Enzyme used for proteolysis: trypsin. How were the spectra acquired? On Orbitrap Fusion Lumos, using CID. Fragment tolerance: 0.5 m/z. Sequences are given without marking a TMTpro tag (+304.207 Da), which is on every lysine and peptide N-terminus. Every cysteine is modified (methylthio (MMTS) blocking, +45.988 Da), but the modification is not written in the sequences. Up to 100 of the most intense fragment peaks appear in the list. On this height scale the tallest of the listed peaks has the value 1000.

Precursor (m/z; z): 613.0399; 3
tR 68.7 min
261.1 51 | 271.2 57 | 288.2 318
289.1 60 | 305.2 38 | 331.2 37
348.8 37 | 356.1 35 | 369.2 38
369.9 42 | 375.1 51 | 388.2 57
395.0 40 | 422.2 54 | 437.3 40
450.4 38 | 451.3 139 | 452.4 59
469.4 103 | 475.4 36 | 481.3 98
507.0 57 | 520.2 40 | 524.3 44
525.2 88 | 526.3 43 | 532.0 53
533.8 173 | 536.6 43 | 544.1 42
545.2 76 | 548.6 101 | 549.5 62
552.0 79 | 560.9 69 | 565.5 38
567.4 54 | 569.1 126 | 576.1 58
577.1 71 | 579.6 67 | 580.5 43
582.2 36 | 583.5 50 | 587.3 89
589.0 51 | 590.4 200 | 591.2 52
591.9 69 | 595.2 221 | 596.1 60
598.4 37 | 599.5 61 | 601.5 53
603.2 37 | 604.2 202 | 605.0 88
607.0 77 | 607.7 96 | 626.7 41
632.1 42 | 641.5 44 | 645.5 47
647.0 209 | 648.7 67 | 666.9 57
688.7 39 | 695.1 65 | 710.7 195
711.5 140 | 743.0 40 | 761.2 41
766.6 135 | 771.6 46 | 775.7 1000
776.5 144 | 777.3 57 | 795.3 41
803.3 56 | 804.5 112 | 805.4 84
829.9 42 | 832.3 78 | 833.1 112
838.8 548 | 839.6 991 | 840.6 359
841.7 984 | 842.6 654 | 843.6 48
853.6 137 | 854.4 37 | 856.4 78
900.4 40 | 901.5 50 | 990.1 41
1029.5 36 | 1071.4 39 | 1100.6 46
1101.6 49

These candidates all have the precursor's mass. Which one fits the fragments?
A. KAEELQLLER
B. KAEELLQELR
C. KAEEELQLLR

It is B, KAEELLQELR.

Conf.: 99%
Explained peaks:
288.2  y(2) +LR
771.6  y(6)
900.4  y(7) +E
1029.5  y(8) +E
1100.6  y(9) +A
469.4  b(3)^2 +KAE
533.8  b(4)^2 +E
590.4  b(5)^2 +L
647.0  b(6)^2 +L
775.7  b(8)^2 +QE
766.6  b(8)-H2O^2